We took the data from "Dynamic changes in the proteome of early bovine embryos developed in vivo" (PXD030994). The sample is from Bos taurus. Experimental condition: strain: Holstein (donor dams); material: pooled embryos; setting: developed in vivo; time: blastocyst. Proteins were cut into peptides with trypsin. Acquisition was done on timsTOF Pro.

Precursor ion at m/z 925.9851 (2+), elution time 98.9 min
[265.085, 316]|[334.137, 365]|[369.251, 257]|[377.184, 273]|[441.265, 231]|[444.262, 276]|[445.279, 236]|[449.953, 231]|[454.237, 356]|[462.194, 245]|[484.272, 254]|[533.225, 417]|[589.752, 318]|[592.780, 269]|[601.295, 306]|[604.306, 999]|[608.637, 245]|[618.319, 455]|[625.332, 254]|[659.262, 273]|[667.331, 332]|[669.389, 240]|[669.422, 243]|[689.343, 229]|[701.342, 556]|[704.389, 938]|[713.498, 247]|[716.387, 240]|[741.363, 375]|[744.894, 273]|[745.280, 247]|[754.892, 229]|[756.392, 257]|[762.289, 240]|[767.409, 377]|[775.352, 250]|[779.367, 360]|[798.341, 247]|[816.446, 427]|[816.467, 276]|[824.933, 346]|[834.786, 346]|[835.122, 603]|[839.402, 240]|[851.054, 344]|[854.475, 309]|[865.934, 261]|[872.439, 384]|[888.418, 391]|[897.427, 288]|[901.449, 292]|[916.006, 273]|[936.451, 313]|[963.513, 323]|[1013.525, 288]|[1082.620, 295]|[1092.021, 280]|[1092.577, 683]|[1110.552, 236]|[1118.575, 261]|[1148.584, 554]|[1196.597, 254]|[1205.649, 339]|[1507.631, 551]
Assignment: AFDQALLEFLVC[+57.0215]PLSK
Reliability: confident
Lower-ranked matches: none close
Precursor error: -4.9 ppm; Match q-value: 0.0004; Measured neutral mass: 1849.956 Da; Order not fixed by the main ion series: A1-D3, C12-K16
Ion assignments: y5 = 604.306 | y7 = 816.467 | y8 = 963.513 | y9 = 1092.577 | y10 = 1205.649 | b3 = 334.137 | b4 = 462.194 | b5 = 533.225 | b10 = 1148.584